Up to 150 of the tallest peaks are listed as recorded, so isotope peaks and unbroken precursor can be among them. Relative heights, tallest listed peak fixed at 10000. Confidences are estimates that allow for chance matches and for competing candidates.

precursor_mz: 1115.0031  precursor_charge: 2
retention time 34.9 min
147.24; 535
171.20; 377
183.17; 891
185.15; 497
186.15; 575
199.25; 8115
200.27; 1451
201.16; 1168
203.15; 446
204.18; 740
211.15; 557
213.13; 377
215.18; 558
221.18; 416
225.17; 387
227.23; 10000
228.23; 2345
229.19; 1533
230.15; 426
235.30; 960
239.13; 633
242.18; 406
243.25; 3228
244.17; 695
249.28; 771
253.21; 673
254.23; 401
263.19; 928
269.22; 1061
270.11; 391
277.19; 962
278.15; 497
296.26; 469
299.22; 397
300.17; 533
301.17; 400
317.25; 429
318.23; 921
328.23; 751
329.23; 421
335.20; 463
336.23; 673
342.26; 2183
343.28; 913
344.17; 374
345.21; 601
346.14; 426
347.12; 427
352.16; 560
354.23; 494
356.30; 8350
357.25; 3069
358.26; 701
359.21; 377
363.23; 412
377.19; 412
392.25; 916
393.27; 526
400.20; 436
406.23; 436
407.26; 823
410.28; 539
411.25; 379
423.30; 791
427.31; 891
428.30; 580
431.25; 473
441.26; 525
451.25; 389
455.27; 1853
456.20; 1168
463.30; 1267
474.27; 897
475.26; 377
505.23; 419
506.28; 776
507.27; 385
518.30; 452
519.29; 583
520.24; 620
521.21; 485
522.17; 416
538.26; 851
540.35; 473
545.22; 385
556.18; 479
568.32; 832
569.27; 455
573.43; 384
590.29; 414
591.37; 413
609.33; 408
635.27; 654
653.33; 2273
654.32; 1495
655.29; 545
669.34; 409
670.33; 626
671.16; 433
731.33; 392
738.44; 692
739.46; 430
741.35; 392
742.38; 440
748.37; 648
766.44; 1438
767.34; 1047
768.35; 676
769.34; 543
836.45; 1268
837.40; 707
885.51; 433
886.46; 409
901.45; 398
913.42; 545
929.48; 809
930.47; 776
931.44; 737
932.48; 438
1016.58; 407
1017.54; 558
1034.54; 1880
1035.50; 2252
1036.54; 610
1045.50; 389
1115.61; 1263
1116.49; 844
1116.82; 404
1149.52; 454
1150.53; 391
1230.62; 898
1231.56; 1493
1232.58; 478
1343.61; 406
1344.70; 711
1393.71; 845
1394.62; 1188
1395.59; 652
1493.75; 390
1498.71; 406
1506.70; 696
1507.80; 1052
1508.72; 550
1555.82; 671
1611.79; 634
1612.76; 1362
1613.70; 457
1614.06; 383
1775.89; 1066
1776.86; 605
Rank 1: ILEVYGGGQYDPTHSDDIYS (0.85)
Formula: C99H141N23O36 | Theoretical neutral mass: 2227.9910 Da | Share of listed intensity explained: 28% | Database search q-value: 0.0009 | Measured neutral mass: 2227.992 Da | Order not shown by the fragments: G6-Y10, P12-T13, H14-I18, Y19-S20
Peaks accounted for:
a2	199.25
b2	227.23
y2	269.22
a3	328.23
b3	356.30
a4	427.31
b4	455.27
y7	836.45
y7 isotope	837.40
y9-H2O	1016.58
y9	1034.54
y10	1149.52
y10 isotope	1150.53
b13	1393.71
y15	1611.79

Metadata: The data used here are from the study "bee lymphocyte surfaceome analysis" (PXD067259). The biological source of the sample is Apis mellifera. The study maps the cell surface proteome (surfaceome) of honey bee hemocytes to catalogue proteins that mediate immune cell interactions. Hemocytes were shaved with trypsin to release surface peptides, which were analysed by shotgun proteomics alongside transcriptomics. Enzymatic digestion was performed using trypsin. Spectra were acquired by HCD fragmentation; the instrument was Orbitrap Exploris 240. Low-resolution MS/MS; allow 0.5 m/z on fragment masses.